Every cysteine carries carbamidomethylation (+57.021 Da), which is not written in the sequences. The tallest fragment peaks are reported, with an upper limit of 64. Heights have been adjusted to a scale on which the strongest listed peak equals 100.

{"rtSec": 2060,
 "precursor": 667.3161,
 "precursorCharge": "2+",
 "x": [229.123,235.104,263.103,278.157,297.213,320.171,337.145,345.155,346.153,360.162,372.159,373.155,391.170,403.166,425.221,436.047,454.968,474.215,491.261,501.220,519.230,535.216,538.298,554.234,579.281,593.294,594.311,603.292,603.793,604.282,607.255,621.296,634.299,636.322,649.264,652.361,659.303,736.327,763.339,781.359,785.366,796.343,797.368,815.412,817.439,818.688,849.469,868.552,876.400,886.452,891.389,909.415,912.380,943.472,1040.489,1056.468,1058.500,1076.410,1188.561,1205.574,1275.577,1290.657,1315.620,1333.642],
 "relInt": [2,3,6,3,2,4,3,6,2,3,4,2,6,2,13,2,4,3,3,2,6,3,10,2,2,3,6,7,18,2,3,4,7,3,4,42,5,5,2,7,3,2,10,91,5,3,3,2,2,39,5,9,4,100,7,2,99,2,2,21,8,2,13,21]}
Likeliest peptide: GAFDGAYNIFMK - firm, 99%
PTMs: none
Calculated mass: 1332.6173 Da
Backbone bonds with an ion: 9 of 11
Protein: Cytochrome b-c1 complex subunit 9 (AM587_10005252, W2GPN1)
Taxon: Phytophthora nicotianae
Measured neutral mass: 1332.618 Da
Stretches of unproven order: G1-A2, M11-K12
Assignments:
mz,ion
263.103,int(FD)
278.157,y2
373.155,b4-H2O
425.221,y3
519.230,b6
538.298,y4
603.292,y10^2+
652.361,y5
815.412,y6
886.452,y7
891.389,b9-H2O
909.415,b9
943.472,y8
1040.489,y9-H2O
1056.468,b10
1058.500,y9
1188.561,y10-NH3
1205.574,y10

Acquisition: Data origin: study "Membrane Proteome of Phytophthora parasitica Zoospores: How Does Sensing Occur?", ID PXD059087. The sample is from Phytophthora nicotianae. Recorded for this sample: material: zoospore flagella membrane fraction; time: zoospore stage; medium: V8 liquid medium, then 2% water agar for 7 days, zoospores released in water; extract: membrane-enriched (Mem-PER), SDS-PAGE gel band in-gel tryptic digest. The peptides come from proteins digested with trypsin. Spectra were acquired on timsTOF Pro.